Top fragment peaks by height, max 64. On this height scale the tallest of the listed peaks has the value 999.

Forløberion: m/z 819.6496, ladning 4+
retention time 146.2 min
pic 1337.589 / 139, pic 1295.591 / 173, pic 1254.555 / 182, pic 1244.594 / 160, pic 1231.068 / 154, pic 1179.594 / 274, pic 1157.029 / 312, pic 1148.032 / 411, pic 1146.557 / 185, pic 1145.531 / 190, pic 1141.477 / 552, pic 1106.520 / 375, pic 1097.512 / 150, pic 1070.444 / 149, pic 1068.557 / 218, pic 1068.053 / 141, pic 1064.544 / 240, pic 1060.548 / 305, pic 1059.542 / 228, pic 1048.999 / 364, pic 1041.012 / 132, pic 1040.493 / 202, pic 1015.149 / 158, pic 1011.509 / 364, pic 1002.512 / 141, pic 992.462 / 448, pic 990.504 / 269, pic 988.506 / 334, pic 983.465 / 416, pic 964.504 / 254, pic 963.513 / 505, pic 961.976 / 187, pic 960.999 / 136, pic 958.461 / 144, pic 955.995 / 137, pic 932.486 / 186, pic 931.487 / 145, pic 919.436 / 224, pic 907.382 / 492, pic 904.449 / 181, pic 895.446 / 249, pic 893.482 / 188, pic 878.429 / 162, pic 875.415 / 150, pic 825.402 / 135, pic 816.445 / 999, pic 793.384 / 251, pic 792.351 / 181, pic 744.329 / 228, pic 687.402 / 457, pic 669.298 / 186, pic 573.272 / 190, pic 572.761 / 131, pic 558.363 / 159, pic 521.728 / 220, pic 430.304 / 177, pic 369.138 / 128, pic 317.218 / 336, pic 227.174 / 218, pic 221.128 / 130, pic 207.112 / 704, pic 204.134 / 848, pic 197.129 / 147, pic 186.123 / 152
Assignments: y2 +GK = 204.134; y3 +I = 317.218; y4 +L = 430.304; y5 +Q = 558.363; y6 +E = 687.402; y7 +E = 816.445; y8 +F = 963.513; y9 +T = 1064.544; y10 +D = 1179.594; y16^2 = 904.449; y17^2 +I = 960.999; y18^2 +T = 1011.509; y19^2 +L = 1068.053; y24^3 = 895.446; b8 = 792.351; b9 +D = 907.382; b10 +Y = 1070.444; b11 +A = 1141.477; b12 +L = 1254.555; b17^2 = 875.415; b19^2 +SF = 992.462; b20^2 +I = 1048.999; b21^2 +D = 1106.520; b22^2 +T = 1157.029; y2-H2O = 186.123; y18-H2O^2 = 1002.512; y19-NH3^2 = 1059.542; b13-H2O = 1337.589; b13-H2O^2 = 669.298; b19-H2O^2 = 983.465; b20-NH3^2 = 1040.493; b21-H2O^2 = 1097.512; b22-H2O^2 = 1148.032; a2 = 207.112; internal LI = 227.174; y19^2 iso1 = 1068.557
Candidate: SFDGGKAEDYALTIGSHSFIDTFEEQLIGK - almost certain
Matched intensity: 69%
Cleavages seen: 19 of 29
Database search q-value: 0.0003
Order taken from the database: S1-K6, A7-E8, G15-H17, S18-F19, G29-K30

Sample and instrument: Conditions of this sample: material: cell lysate; treatment: vehicle (DMSO); time: 4 h. Proteins were subjected to digestion with trypsin. Analysis was carried out on Orbitrap Fusion.